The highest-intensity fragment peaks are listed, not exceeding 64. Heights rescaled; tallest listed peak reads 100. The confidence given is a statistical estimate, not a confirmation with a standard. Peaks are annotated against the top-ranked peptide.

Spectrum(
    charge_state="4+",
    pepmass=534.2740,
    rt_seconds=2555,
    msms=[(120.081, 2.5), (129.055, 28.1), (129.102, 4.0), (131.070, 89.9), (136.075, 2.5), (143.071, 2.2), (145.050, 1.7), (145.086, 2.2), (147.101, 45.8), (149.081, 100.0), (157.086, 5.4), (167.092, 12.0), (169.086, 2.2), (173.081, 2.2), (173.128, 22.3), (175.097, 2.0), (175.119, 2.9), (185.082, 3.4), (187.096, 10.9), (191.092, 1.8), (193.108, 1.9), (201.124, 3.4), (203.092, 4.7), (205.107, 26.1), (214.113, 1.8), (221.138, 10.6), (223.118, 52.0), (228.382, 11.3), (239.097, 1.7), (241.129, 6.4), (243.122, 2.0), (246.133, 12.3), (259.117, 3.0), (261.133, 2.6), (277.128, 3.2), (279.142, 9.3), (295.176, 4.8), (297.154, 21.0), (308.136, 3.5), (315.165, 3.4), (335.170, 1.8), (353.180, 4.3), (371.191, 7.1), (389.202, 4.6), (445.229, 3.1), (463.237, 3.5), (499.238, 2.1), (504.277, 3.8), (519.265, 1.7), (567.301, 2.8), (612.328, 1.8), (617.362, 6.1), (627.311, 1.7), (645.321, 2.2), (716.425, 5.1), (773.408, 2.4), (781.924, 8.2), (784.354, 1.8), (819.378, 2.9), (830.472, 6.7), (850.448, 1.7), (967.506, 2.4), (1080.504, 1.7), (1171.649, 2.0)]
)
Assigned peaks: 175.12 y1 +R | 504.28 y4 +VTE | 617.36 y5 +I | 716.43 y6 +V | 830.47 y7 +N | 612.33 y11^2 | 781.92 y14^2 +PEL | 850.45 y15^2 +H | 567.30 y15^3 | 645.32 y17^3 +SM(+15.99) | 201.12 b2 +SL | 773.41 y14-NH3^2 | 371.19 b4-CH4SO | 173.13 a2
Possible peptides:
1) SLSM(+15.99)HPELANAHNVIVTER, probable
Elemental formula: C90H148N28O30S
Precursor mass error: +1.5 ppm
Share of listed intensity explained: 12%
Backbone bonds with an ion: 9 of 18
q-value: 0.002
Neutral mass: 2133.067 Da
Order taken from the database: S1-L2, S3-M4, P6-L8, A9-H12, V16-E18

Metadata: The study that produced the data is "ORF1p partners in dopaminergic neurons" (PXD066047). Species listed for the study: Homo sapiens and Mus musculus. Sample conditions: material: differentiated dopaminergic neurons. The protease here was trypsin. Run on Orbitrap Exploris 480, fragmented with HCD.